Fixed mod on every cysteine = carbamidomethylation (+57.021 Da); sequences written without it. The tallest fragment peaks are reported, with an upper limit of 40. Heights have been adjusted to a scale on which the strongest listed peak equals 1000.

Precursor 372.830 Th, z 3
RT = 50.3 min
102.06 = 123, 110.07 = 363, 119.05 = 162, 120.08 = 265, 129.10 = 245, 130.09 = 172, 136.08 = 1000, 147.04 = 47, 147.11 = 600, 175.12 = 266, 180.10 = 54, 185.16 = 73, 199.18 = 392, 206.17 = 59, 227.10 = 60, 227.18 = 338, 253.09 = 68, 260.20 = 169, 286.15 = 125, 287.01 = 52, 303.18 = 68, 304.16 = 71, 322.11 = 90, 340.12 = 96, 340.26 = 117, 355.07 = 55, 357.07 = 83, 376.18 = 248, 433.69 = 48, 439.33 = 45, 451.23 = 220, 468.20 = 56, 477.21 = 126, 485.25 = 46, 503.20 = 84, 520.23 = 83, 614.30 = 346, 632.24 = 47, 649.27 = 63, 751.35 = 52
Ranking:
#1 YSDHYFER: 99%
Formula: C51H65N13O16
Theoretical neutral mass: 1115.4672 Da
Explained intensity: 53%
Cleavages seen: 7 of 7
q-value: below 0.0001
Source protein: Alpha-N-acetylgalactosaminide alpha-2,6-sialyltransferase 2 (St6galnac2, P70277)
Species: Mus musculus
Precursor neutral mass: 1115.468 Da
Residues the ladder does not order: none
Fragment ions: imm E = 102.06, imm H = 110.07, imm F = 120.08, imm Y = 136.08, y1 = 175.12, internal DH = 253.09, y2-H2O = 286.15, y2 = 304.16, internal SDH-H2O = 322.11, internal SDH = 340.12, y5(2+) = 376.18, y6(2+) = 433.69, y3 = 451.23, y7-H2O(2+) = 468.20, y7(2+) = 477.21, y4 = 614.30, y5 = 751.35

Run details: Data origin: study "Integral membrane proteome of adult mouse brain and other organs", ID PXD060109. organism=Mus musculus. Conditions of this sample: genotype: wild type; material: kidney; extract: integral membrane fraction (carbonate-extracted); time: adult. Proteins were proteolysed with trypsin.